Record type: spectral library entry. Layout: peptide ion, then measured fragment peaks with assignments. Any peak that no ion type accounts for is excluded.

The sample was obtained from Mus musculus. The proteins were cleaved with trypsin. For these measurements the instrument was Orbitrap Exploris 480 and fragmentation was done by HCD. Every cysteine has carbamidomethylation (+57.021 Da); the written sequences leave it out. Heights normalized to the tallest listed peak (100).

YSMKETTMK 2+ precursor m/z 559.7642
• 129.102:79 (y(1)-H2O)
• 130.087:20 (y(1)-NH3)
• 136.076:100 (Imm-Y)
• 147.113:30 (y(1))
• 223.109:25 (a(2))
• 251.104:33 (b(2))
• 260.144:13 (y(2)-H2O)
• 278.151:15 (y(2))
• 379.204:14 (y(3))
• 434.717:14 (y(7)++)
• 478.236:44 (y(8)++)
• 480.252:15 (y(4))
• 591.282:13 (y(5)-H2O)
• 609.294:32 (y(5))
• 737.386:42 (y(6))
• 868.429:50 (y(7))
• 955.455:54 (y(8))
P(correct): 0.99

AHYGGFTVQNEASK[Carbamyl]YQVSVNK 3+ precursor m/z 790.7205
• 181.110:10 (a(2))
• 209.104:78 (b(2))
• 216.099:14 (int(NE-CO))
• 226.083:18 (int(NE-H2O))
• 228.133:10 (int(VQ))
• 243.109:17 (int(QN))
• 244.093:15 (int(NE))
• 261.156:56 (y(2))
• 292.130:23 (int(YQ))
• 360.224:20 (y(3))
• 372.163:31 (b(3))
• 408.192:13 (b(8)-H2O++)
• 447.256:100 (y(4))
• 546.320:41 (y(5))
• 602.770:11 (b(11)++)
• 605.284:14 (a(6))
• 633.283:31 (b(6))
• 657.357:20 (y(6)-NH3)
• 674.384:36 (y(6))
• 716.315:43 (b(7)-H2O)
• 734.326:77 (b(7))
• 815.382:40 (b(8)-H2O)
• 833.394:52 (b(8))
• 834.395:53 (b(8) M+1)
• 837.449:63 (y(7))
• 961.445:37 (b(9))
• 962.463:47 (b(17)++)
• 1008.531:15 (y(8))
• 1075.509:20 (b(10))
• 1078.544:17 (y(9)-NH3)
• 1095.583:35 (y(9))
• 1096.583:41 (y(9) M+1)
• 1149.589:17 (y(10)-NH3)
• 1166.613:16 (y(10))
• 1204.538:15 (b(11))
• 1205.540:22 (b(11) M+1)
• 1362.619:23 (b(13))
P(correct): 0.90